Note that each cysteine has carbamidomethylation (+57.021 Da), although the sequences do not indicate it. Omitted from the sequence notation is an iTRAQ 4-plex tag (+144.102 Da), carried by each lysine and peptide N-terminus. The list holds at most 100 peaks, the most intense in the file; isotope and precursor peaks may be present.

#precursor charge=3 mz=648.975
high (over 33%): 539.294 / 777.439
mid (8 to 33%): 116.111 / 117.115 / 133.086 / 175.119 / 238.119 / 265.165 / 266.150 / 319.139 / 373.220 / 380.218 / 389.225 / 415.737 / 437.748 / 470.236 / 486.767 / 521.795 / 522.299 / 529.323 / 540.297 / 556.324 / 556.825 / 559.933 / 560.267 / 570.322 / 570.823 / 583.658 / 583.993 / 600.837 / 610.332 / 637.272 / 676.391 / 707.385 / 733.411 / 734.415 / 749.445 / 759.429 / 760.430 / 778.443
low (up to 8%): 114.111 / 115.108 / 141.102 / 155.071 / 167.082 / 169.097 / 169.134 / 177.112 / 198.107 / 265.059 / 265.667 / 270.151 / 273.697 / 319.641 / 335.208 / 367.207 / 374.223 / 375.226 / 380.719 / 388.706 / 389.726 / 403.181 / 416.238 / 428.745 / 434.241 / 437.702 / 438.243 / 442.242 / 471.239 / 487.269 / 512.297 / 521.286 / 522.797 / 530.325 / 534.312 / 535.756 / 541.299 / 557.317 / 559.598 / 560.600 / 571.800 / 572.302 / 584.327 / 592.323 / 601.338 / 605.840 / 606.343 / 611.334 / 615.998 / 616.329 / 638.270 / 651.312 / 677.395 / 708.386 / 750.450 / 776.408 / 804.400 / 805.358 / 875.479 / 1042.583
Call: RIDFTPVS[Phospho]PAPS[Phospho]PTR
Certainty: high, 95%
Molecular formula: C77[13C]3H131N22[15N]O29P2; Bond coverage: 8 of 14; Protein match: PABIR family member 2 (PABIR2, Q7Z309); Stretches of unproven order: R1-D3, V7-S8, P9-A10, P11-S12, P13-T14
Interpreted peaks:
m/z 114.111: tag reporter
m/z 115.108: tag reporter
m/z 116.111: tag reporter
m/z 117.115: tag reporter
m/z 141.102: internal-PA-CO
m/z 169.097: internal-PA
m/z 175.119: y1
m/z 265.059: internal-S[Phospho]P
m/z 265.165: b3 2+
m/z 265.667: b3 2+ 13C
m/z 266.150: internal-PAP
m/z 270.151: y5-H3PO4 2+
m/z 319.139: y5 2+
m/z 319.641: y5 2+ 13C
m/z 373.220: y3
m/z 374.223: y3 13C
m/z 380.218: b5-H2O 2+
m/z 380.719: b5-H2O 2+ 13C
m/z 389.225: b5 2+
m/z 389.726: b5 2+ 13C
m/z 403.181: y7 2+
m/z 428.745: b6-H2O 2+
m/z 437.748: b6 2+
m/z 438.243: b6 2+ 13C
m/z 442.242: y4-H3PO4
m/z 512.297: b3-NH3
m/z 521.795: b8-H3PO4 2+
m/z 522.299: b8-H3PO4 2+ 13C
m/z 522.797: b8-H3PO4 2+ 13C2
m/z 529.323: b3
m/z 530.325: b3 13C
m/z 535.756: y10-H3PO4 2+
m/z 539.294: y5-H3PO4
m/z 540.297: y5-H3PO4 13C
m/z 541.299: y5-H3PO4 13C2
m/z 570.322: b9-H3PO4 2+
m/z 570.823: b9-H3PO4 2+ 13C
m/z 605.840: b10-H3PO4 2+
m/z 606.343: b10-H3PO4 2+ 13C
m/z 610.332: y6-H3PO4
m/z 611.334: y6-H3PO4 13C
m/z 637.272: y5
m/z 638.270: y5 13C
m/z 676.391: b4
m/z 677.395: b4 13C
m/z 707.385: y7-H3PO4
m/z 708.386: y7-H3PO4 13C
m/z 749.445: a5
m/z 750.450: a5 13C
m/z 759.429: b5-H2O
m/z 760.430: b5-H2O 13C
m/z 777.439: b5
m/z 778.443: b5 13C
m/z 805.358: y7
m/z 1042.583: b8-H3PO4

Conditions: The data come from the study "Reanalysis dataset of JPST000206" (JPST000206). Organism: Homo sapiens. The sample: strain: HCT116; material: cells; extract: IMAC phosphopeptide enrichment; itraq mix: metastatic clone (116, 117) and non-metastatic parent clone (114, 115). Digestion protease: trypsin. Instrument of acquisition: LTQ Orbitrap Velos.